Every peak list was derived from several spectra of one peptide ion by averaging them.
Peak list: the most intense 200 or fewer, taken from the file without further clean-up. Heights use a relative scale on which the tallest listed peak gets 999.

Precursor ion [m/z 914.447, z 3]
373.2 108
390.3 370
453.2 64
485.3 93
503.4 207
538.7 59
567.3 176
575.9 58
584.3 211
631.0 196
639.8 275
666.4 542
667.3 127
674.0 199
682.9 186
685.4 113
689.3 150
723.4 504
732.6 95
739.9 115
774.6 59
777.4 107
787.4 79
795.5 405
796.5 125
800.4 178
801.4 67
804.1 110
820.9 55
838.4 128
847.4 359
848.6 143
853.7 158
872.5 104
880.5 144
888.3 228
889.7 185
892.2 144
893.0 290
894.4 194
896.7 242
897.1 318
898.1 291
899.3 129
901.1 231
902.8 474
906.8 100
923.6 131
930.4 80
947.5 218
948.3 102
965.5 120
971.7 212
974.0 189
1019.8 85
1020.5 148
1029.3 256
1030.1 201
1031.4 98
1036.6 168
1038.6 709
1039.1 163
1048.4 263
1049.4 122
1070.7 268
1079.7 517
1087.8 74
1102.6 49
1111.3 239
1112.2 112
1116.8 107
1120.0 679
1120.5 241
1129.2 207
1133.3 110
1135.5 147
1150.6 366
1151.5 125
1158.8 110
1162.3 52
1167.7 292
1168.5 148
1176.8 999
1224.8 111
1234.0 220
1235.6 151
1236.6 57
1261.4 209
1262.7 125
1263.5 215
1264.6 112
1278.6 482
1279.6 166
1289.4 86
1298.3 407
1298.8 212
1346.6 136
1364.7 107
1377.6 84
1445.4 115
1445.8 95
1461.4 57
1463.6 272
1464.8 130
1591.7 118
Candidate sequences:
#1 LANDAVTDFTSQTVQNLQEYLNEK: 0.99
Modifications: none
Elemental formula: C118H185N31O44
Monoisotopic mass: 2740.3192 Da
Bond coverage: 18 of 23
Source protein: Intermembrane lipid transfer protein vps1302 (vps1302, O42926)
Residues: 603-626
Species: Schizosaccharomyces pombe
Fragment assignments: y3-NH3 at 373.2, y3 at 390.3, b5 at 485.3, y4 at 503.4, b6-NH3 at 567.3, y9²⁺ at 575.9, b6 at 584.3, y5 at 666.4, y5 isotope at 667.3, b13-H2O²⁺ at 674.0, b13²⁺ at 682.9, b7 at 685.4, b14-H2O²⁺ at 723.4, b14²⁺ at 732.6, y12²⁺ at 739.9, y6-H2O at 777.4, b15-H2O²⁺ at 787.4, y6 at 795.5, b8 at 800.4, b8 isotope at 801.4, y13²⁺ at 804.1, y14²⁺ at 847.4, b16²⁺ at 853.7, y7 at 923.6, b9-NH3 at 930.4, b9 at 947.5, y16²⁺ at 971.7, b18²⁺ at 974.0, y17²⁺ at 1029.3, y8 at 1036.6, b19²⁺ at 1038.6, b10 at 1048.4, b10 isotope at 1049.4, y18²⁺ at 1079.7, b20²⁺ at 1120.0, y19²⁺ at 1129.2, b11 at 1135.5, y9 at 1150.6, y9 isotope at 1151.5, b21²⁺ at 1176.8, b22-H2O²⁺ at 1224.8, b12 at 1263.5, b12 isotope at 1264.6, y10 at 1278.6, y10 isotope at 1279.6, b23²⁺ at 1298.3, b13 at 1364.7, y11 at 1377.6, b14 at 1463.6, b15 at 1591.7

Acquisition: The biological material was derived from Schizosaccharomyces pombe. Method used for fragmentation: CID. The fragment scans are low resolution (about ±0.5 m/z).